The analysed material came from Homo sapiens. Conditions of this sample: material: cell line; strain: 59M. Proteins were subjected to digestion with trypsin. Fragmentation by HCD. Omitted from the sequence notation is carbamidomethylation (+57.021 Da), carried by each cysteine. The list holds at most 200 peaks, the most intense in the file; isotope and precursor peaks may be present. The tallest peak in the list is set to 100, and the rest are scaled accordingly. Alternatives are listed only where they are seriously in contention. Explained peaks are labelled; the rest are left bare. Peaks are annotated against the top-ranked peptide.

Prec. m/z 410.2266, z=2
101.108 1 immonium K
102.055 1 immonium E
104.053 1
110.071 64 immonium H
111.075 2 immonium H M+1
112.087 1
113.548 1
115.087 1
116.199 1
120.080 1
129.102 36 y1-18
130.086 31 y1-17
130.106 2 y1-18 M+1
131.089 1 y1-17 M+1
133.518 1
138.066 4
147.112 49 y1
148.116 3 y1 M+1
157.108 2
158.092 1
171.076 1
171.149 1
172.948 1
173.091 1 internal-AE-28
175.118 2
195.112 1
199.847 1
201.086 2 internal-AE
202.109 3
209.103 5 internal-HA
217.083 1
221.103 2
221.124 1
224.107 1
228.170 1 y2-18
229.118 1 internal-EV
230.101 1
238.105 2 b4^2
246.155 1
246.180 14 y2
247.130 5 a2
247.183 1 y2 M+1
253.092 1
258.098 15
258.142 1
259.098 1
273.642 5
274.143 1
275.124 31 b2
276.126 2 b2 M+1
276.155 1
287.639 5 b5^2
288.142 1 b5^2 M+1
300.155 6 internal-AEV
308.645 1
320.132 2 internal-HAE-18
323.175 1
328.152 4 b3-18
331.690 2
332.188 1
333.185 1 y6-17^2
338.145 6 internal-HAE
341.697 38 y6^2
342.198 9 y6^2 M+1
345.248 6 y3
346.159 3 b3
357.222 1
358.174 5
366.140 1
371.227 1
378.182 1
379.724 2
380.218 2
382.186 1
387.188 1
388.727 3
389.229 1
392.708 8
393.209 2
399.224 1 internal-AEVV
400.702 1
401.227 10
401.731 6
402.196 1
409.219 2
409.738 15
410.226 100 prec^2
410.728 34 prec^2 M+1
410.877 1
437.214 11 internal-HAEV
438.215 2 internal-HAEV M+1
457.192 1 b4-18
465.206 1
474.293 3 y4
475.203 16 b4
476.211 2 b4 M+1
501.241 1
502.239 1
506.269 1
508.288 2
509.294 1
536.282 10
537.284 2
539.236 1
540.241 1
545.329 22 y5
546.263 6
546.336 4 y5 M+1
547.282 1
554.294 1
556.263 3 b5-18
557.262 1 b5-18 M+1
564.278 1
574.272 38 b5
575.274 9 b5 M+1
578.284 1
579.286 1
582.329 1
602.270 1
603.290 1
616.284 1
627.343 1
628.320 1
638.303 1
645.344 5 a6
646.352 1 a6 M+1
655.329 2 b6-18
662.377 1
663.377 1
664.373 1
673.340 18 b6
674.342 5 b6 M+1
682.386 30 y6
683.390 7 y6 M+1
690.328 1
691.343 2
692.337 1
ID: HHAEVVK
Chance of being right: 99%
Next best: none found
Modified residues: none; Monoisotopic mass: 818.4399 Da; Source protein: Large ribosomal subunit protein bL21m (MRPL21, Q7Z2W9); Location: 75-81; Species: Homo sapiens; Neutral mass: 818.439 Da